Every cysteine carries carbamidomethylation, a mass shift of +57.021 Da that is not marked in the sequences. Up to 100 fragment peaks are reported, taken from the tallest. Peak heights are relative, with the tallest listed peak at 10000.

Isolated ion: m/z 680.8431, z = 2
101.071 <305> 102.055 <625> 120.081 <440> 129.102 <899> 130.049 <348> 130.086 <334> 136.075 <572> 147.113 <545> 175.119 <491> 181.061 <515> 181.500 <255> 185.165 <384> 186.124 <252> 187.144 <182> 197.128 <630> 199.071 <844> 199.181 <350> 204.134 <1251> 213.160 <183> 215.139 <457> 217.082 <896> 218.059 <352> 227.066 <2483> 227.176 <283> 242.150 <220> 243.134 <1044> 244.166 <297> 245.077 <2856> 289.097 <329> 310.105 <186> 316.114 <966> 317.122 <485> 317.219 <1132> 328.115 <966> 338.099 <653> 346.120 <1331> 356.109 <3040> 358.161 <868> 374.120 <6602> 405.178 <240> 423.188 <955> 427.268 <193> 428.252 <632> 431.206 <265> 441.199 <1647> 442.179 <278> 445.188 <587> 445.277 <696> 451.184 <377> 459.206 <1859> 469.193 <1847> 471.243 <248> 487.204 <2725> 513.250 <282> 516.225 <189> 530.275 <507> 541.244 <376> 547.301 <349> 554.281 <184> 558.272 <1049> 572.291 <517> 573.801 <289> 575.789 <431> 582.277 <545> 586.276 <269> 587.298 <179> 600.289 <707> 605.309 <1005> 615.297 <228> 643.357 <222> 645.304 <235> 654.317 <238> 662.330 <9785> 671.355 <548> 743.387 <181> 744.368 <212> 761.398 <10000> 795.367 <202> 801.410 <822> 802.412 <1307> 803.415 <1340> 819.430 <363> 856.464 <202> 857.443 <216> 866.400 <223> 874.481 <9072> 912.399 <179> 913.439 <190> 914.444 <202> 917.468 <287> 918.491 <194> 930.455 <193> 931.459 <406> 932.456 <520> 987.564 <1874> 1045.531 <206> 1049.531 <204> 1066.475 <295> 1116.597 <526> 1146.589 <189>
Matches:
1) EDEIIVGCQLGK, 99%
PTMs: only the fixed ones | Elemental formula: C57H97N15O21S | Calculated mass: 1359.6704 Da | Precursor error: +0.9 ppm | Bonds covered: 10 of 11 | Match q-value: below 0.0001 | Source protein: Rhodanese domain-containing protein (KIW84_024407, A0A9D4YGF7) | Protein's organism: Pisum sativum | Observed mass: 1359.672 Da | Residues the ladder does not order: E1-D2
What each peak is:
m/z 101.071: immonium Q
m/z 102.055: a1
m/z 129.102: y1-H2O
m/z 130.086: y1-NH3
m/z 147.113: y1
m/z 185.165: int IV-CO
m/z 186.124: y2-H2O
m/z 199.181: int II-CO
m/z 204.134: y2
m/z 213.160: int IV
m/z 215.139: int EI-CO
m/z 217.082: a2
m/z 218.059: int GC
m/z 227.066: b2-H2O
m/z 227.176: int II
m/z 242.150: int QL
m/z 243.134: int EI
m/z 245.077: b2
m/z 289.097: int CQ
m/z 317.219: y3
m/z 346.120: int GCQ
m/z 356.109: b3-H2O
m/z 358.161: int DEI
m/z 374.120: b3
m/z 427.268: y4-H2O
m/z 428.252: y4-NH3
m/z 445.188: int VGCQ
m/z 445.277: y4
m/z 459.206: a4
m/z 469.193: b4-H2O
m/z 471.243: int DEII
m/z 487.204: b4
m/z 572.291: a5
m/z 582.277: b5-H2O
m/z 600.289: b5
m/z 605.309: y5
m/z 645.304: y6-NH3
m/z 662.330: y6
m/z 744.368: y7-NH3
m/z 761.398: y7
m/z 874.481: y8
m/z 987.564: y9

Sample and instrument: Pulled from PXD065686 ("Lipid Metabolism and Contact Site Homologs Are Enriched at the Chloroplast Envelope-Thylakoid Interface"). Sample source (organism): Lathyrus oleraceus. Digestion of the proteins employed trypsin. Spectra were acquired on Orbitrap Eclipse.